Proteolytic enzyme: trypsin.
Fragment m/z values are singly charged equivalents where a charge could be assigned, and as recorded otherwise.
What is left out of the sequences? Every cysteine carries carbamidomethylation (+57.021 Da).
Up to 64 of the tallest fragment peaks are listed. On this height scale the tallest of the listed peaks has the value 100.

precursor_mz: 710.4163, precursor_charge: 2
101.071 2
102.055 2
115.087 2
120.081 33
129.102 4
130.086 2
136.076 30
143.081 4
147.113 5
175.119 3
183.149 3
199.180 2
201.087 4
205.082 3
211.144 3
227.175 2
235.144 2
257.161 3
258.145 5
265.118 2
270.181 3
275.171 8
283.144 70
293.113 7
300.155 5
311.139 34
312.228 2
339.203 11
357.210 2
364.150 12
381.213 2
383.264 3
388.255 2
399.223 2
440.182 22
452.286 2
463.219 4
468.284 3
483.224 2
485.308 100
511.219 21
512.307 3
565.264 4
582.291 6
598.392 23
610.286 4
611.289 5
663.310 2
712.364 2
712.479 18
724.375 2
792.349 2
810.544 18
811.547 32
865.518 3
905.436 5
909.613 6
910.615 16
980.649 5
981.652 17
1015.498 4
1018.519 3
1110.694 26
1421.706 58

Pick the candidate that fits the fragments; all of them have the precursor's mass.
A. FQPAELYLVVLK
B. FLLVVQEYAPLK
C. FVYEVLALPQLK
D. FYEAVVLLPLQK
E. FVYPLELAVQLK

The answer is D, FYEAVVLLPLQK. Matched b and y fragment ions: 1 for A, 1 for B, 4 for C, 12 for D and 2 for E.

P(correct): 0.99
Annotated peaks:
147.113 → y1
275.171 → y2
388.255 → y3
485.308 → y4
598.392 → y5
810.544 → y7
909.613 → y8
980.649 → y9
311.139 → b2
440.182 → b3
511.219 → b4
610.286 → b5
129.102 → y1-H2O
130.086 → y1-NH3
257.161 → y2-H2O
258.145 → y2-NH3
468.284 → y4-NH3
283.144 → a2
483.224 → a4
582.291 → a5
183.149 → internal LP-CO
199.180 → internal LL-CO
201.087 → internal EA
211.144 → internal LP
227.175 → internal LL
265.118 → internal YE-CO
270.181 → internal AVV
293.113 → internal YE
300.155 → internal EAV
312.228 → internal VVL
339.203 → internal PLQ
364.150 → internal YEA
383.264 → internal AVVL
399.223 → internal EAVV
452.286 → internal LPLQ
463.219 → internal YEAV
101.071 → imm. Q
102.055 → imm. E
120.081 → imm. F
136.076 → imm. Y